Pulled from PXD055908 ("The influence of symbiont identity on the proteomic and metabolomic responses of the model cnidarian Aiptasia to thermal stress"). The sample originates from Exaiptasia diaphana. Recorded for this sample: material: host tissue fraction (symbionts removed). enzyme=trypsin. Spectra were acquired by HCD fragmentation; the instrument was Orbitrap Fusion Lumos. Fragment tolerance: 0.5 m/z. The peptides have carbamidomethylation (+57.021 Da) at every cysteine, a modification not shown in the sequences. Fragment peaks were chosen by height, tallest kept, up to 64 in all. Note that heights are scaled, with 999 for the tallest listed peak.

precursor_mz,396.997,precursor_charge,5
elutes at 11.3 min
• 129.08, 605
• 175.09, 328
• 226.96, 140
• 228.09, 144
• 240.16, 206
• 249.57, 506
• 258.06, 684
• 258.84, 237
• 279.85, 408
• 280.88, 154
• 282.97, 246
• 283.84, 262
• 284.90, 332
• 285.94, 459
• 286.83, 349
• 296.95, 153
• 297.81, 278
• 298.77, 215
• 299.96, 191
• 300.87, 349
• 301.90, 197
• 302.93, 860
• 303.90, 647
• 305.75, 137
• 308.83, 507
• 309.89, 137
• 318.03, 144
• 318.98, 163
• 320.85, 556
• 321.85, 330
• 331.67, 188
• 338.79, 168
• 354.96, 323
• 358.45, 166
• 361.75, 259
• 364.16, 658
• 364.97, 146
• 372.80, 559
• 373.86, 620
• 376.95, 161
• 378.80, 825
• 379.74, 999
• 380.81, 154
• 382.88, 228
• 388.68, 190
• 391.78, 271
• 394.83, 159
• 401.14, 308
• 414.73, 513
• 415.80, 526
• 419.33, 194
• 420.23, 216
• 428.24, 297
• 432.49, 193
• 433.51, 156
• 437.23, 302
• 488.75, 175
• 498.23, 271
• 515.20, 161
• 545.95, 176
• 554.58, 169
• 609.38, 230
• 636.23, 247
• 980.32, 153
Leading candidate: KSEKPGHGGDDEQTPSRR - 0.99
Monoisotopic mass: 1979.9409 Da | Intensity explained: 15% | Observed mass: 1979.949 Da | Order not fixed by the main ion series: K1-P5, G6-H7, G8-D11, P15-R17
Interpreted peaks: 175.09: y1, 285.94: b5++, 308.83: y5++, 372.80: y6++, 382.88: b7++, 437.23: y7++, 515.20: y4, 545.95: b11-H2O++, 609.38: y11++ or b6-H2O